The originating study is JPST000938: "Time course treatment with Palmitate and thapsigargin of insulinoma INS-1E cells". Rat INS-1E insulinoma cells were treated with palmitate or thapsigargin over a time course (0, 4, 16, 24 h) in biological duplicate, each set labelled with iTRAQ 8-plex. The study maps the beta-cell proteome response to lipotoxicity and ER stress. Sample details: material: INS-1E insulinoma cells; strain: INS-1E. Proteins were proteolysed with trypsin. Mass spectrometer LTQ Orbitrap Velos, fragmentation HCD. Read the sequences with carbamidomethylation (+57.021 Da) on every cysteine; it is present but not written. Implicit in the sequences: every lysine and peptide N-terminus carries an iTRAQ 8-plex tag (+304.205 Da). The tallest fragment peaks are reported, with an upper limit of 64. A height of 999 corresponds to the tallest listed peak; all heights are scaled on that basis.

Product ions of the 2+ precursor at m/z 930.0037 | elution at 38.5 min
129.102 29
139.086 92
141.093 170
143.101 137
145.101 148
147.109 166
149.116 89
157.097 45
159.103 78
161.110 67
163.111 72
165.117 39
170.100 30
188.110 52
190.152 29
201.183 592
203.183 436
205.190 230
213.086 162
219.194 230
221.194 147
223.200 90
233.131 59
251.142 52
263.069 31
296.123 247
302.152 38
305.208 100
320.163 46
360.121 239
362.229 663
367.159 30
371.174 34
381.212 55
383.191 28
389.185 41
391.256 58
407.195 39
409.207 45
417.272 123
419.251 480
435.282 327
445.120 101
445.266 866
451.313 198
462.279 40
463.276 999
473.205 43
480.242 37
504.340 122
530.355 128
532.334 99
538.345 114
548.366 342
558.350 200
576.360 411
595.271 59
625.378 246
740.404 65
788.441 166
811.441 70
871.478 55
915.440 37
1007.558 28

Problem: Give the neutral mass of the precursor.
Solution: Subtract 1.00728 from the m/z and multiply the result by 2: 1857.993 Da.

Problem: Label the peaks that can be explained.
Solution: y1 = 451.313, y2 = 538.345, y3 = 625.378, y4 = 740.404, y5 = 811.441, b1 = 362.229, b2 = 463.276, b3 = 576.360, b5 = 788.441, y7-CH4SO = 1007.558, b2-H2O = 445.266, b3-H2O = 558.350, b6-CH4SO = 871.478, a2 = 435.282, a3 = 548.366, PD internal = 213.086, DM(ox) internal = 263.069, PDM(ox) internal = 360.121, IPDM(ox) internal = 473.205, cleaved tag = 305.208

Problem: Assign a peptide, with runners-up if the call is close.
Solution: GTIPDM(ox)IADSSK (near certain, 99%)

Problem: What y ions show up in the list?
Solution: y1, y2, y3, y4 and y5.